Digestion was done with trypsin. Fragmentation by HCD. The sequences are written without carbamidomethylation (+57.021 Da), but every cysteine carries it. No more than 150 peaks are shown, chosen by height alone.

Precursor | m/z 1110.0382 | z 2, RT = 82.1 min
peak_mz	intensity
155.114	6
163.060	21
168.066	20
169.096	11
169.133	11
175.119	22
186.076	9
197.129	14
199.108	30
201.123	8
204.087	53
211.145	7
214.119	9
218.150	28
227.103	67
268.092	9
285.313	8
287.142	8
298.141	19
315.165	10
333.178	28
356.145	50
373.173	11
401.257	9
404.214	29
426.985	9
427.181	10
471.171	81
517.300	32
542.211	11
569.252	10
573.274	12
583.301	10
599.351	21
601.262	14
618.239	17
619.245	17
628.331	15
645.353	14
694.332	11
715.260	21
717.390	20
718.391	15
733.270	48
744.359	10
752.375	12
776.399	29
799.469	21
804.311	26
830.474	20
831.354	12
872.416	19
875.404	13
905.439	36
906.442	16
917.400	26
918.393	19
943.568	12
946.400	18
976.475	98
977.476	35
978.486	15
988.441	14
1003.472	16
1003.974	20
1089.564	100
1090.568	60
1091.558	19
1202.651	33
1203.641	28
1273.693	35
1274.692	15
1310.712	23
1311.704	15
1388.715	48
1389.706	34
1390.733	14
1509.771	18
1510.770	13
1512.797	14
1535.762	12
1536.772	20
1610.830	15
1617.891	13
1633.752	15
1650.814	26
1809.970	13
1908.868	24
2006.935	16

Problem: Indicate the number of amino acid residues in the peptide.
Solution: It has 21 residues.

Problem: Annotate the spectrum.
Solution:
218.150,y2
333.178,y3
404.214,y4
517.300,y5
645.353,y6
776.399,y7
905.439,y8
976.475,y9
1089.564,y10
1202.651,y11
1273.693,y12
1388.715,y13
1535.762,y14
1650.814,y15
1908.868,y17
1003.472,y18++
214.119,b3
569.252,b6
831.354,b8
201.123,y2-NH3
315.165,y3-H2O
628.331,y6-NH3
298.141,internal-APE
356.145,internal-PEE
427.181,internal-APEE
471.171,internal-PEED
618.239,internal-PEEDF
733.270,internal-PEEDFD
906.442,y8 isotope
977.476,y9 isotope
978.486,y9 2nd isotope
1003.974,y18++ isotope
1090.568,y10 isotope
1274.692,y12 isotope
1536.772,y14 isotope

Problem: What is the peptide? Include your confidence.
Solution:
#1 AAAPEEDFDAILAEMQLADAK (99%)

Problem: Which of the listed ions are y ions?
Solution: y2, y3, y4, y5, y6, y7, y8, y9, y10, y11, y12, y13, y14, y15, y17 and y18.

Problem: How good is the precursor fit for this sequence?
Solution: We calculate m/z 1110.0305, so the error is +7.0 ppm.

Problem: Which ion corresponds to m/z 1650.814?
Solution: The m/z 1650.814 peak is y15, meaning the last 15 residues (DFDAILAEMQLADAK), charge 1+.

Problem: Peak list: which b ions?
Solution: b3, b6 and b8.